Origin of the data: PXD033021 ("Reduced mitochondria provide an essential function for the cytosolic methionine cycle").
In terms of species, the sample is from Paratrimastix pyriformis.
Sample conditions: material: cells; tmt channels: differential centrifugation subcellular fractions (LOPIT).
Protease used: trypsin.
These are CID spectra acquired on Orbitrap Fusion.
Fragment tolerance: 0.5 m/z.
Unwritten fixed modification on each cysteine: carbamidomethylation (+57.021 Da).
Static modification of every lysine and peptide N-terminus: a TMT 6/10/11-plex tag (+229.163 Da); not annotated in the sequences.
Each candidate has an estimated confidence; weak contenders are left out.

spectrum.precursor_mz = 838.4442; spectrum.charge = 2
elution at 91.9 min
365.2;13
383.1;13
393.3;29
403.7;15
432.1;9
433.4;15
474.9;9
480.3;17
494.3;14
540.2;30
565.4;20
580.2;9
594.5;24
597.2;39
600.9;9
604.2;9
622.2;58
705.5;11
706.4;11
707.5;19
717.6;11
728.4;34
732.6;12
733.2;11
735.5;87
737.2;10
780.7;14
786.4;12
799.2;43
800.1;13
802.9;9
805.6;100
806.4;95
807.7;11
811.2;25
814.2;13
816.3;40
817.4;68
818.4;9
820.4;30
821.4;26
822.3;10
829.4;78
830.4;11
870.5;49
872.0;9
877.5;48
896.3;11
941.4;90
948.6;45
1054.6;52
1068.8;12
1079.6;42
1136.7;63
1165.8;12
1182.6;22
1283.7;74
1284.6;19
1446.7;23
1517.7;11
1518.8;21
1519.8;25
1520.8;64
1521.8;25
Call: YTQIAAAMGPPGGGR
Confidence: 0.99
Calculated monoisotopic mass: 1674.8715 Da
Share of listed intensity explained: 54%
Bonds covered: 9 of 14
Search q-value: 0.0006
Source protein: Dynein heavy chain 1 (PAPYR_1981, A0ABQ8UXC6)
Location: 2480-2494
Species: Paratrimastix pyriformis
Neutral mass: 1674.874 Da
Labelled peaks:
365.2;13 = a1
383.1;13 = unassigned
393.3;29 = b1
403.7;15 = unassigned
432.1;9 = unassigned
433.4;15 = unassigned
474.9;9 = unassigned
480.3;17 = unassigned
494.3;14 = b2
540.2;30 = y6
565.4;20 = unassigned
580.2;9 = y7-NH3
594.5;24 = a3
597.2;39 = y7
600.9;9 = unassigned
604.2;9 = b3-H2O
622.2;58 = b3
705.5;11 = unassigned
706.4;11 = unassigned
707.5;19 = a4
717.6;11 = unassigned
728.4;34 = y8
732.6;12 = unassigned
733.2;11 = unassigned
735.5;87 = b4
737.2;10 = unassigned
780.7;14 = unassigned
786.4;12 = unassigned
799.2;43 = y9
800.1;13 = y9 iso1
802.9;9 = unassigned
805.6;100 = unassigned
806.4;95 = unassigned
807.7;11 = unassigned
811.2;25 = unassigned
814.2;13 = unassigned
816.3;40 = unassigned
817.4;68 = unassigned
818.4;9 = unassigned
820.4;30 = unassigned
821.4;26 = unassigned
822.3;10 = unassigned
829.4;78 = precursor-H2O++
830.4;11 = unassigned
870.5;49 = y10
872.0;9 = unassigned
877.5;48 = b6
896.3;11 = unassigned
941.4;90 = y11
948.6;45 = b7
1054.6;52 = y12
1068.8;12 = unassigned
1079.6;42 = b8
1136.7;63 = b9
1165.8;12 = unassigned
1182.6;22 = y13
1283.7;74 = y14
1284.6;19 = y14 iso1
1446.7;23 = unassigned
1517.7;11 = unassigned
1518.8;21 = unassigned
1519.8;25 = unassigned
1520.8;64 = unassigned
1521.8;25 = unassigned